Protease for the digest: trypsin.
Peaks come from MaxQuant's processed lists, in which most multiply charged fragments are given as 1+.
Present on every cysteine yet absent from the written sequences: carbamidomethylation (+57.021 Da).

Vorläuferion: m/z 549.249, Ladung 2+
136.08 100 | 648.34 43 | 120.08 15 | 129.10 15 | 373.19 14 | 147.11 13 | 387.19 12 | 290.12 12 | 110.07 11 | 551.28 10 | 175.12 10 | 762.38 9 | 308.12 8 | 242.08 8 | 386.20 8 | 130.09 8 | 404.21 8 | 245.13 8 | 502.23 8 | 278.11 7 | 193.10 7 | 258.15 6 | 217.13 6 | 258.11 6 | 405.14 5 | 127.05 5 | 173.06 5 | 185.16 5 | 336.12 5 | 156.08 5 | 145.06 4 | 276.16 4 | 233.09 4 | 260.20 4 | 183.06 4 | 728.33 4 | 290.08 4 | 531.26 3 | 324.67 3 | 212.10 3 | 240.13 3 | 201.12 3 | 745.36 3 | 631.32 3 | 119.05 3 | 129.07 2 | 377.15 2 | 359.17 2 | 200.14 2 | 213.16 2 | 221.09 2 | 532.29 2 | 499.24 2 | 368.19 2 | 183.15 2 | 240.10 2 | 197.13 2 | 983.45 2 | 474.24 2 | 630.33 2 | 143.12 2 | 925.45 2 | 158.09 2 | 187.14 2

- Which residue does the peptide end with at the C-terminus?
  Lysine, i.e. K.

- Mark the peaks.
  147.11 -> y1+ +K, 276.16 -> y2+ +E, 404.21 -> y3+ +Q, 551.28 -> y4+ +F, 648.34 -> y5+ +P, 324.67 -> y5++, 762.38 -> y6+ +N, 925.45 -> y7+ +Y, 173.06 -> b2+ +N[Deamidated]G, 336.12 -> b3+ +Y, 129.10 -> y1-H2O+, 130.09 -> y1-NH3+, 258.15 -> y2-H2O+, 386.20 -> y3-H2O+, 387.19 -> y3-NH3+, 630.33 -> y5-H2O+, 745.36 -> y6-NH3+, 145.06 -> a2+, 308.12 -> a3+, 193.10 -> internal GY-CO, 212.10 -> internal NP, 217.13 -> internal PF-CO, 221.09 -> internal GY, 240.10 -> internal QE-H2O, 245.13 -> internal PF, 258.11 -> internal QE, 278.11 -> internal YN, 359.17 -> internal NPF, 373.19 -> internal PFQ, 502.23 -> internal PFQE, 120.08 -> immonium F, 136.08 -> immonium Y

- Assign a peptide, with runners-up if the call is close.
  N[Deamidated]GYNPFQEK
ID confidence: 95%

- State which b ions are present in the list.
  b2 and b3.

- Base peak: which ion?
  The ion at m/z 136.08 is immonium Y, corresponding to the immonium ion of tyrosine.

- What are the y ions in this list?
  y1, y2, y3, y4, y5, y6 and y7.